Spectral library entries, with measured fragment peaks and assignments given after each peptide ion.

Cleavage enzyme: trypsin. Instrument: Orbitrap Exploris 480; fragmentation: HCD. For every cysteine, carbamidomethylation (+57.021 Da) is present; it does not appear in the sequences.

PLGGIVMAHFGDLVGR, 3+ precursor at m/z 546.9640
[157.290, 10]|[161.172, 10]|[183.147, 100] [a2+]|[211.143, 18] [b2+]|[228.133, 25] [int LGG]|[327.202, 12] [int GGIV]|[444.290, 27] [y4+]|[450.736, 17] [y8++]
[486.254, 13] [y9++]|[601.311, 31] [y11++]|[616.338, 33] [y6+]|[714.870, 51] [y14++]|[763.407, 45] [y7+]|[764.420, 18]|[771.414, 22] [y15++]|[771.913, 25] [y15++ isotope]
[900.465, 30] [y8+]|[971.497, 36] [y9+]|[1102.542, 25] [y10+]|[1339.879, 14]
Confidence: 99%

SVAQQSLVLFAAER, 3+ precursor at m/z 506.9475
[120.080, 62] [immonium F]|[136.075, 10]|[157.132, 23]|[159.094, 7]|[159.111, 50] [a2+]|[175.118, 32] [y1+]|[185.127, 18]|[185.164, 6] [int LV-CO]
[187.106, 26] [b2+]|[213.157, 7] [int LV]|[233.163, 8]|[256.165, 10]|[297.154, 6] [y5++]|[300.189, 6] [int SLV]|[301.147, 6]|[304.160, 6] [y2+]
[328.159, 6] [int AQQ]|[358.168, 6] [y3-NH3+]|[375.195, 37] [y3+]|[397.180, 6]|[446.233, 61] [y4+]|[497.748, 6]|[565.278, 8]|[583.284, 18] [b6-H2O+]
[593.300, 100] [y5+]|[601.291, 8] [b6+]|[644.366, 16]|[678.357, 9]|[696.360, 11] [b7-H2O+]|[706.386, 72] [y6+]|[753.401, 7]|[757.457, 11]
[805.451, 31] [y7+]|[813.444, 7] [b8+]|[828.494, 23]|[830.469, 6]|[899.529, 6]|[918.527, 7] [y8+]|[1005.574, 8] [y9+]|[1133.620, 6] [y10+]
Confidence: 99%